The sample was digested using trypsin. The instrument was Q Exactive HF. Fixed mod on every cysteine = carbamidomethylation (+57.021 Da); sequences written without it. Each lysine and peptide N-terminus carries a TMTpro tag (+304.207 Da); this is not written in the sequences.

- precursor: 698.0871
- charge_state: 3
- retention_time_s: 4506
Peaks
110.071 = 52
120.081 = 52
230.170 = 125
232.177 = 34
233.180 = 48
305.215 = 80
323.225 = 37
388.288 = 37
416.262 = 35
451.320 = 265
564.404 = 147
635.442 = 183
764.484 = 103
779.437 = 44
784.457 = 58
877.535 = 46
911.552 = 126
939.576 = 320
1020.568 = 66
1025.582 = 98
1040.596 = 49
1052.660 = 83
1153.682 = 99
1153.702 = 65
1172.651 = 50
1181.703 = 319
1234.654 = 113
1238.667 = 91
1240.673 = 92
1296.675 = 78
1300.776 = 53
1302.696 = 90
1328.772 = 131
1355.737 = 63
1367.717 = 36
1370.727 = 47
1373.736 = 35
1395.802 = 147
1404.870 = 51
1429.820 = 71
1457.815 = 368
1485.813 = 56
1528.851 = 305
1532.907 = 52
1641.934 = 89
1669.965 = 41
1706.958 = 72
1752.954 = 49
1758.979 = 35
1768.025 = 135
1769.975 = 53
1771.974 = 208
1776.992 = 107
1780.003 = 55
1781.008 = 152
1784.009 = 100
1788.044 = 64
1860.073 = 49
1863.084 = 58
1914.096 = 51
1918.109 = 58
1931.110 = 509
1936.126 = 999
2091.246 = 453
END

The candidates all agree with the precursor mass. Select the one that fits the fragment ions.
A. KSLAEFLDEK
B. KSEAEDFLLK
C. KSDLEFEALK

KSDLEFEALK (C).

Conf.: near certain, 99%
What each peak is: imm(F) = 120.081, whole tag = 305.215, y(1) = 451.320, y(2) = 564.404, y(3) = 635.442, y(4) = 764.484, y(5) = 911.552, b(3) = 939.576, y(6) = 1040.596, b(4) = 1052.660, y(7) = 1153.682, a(5) = 1153.702, b(5) = 1181.703, a(6) = 1300.776, b(6) = 1328.772, y(9) = 1355.737, a(7) = 1429.820, b(7) = 1457.815, b(8) = 1528.851, b(9) = 1641.934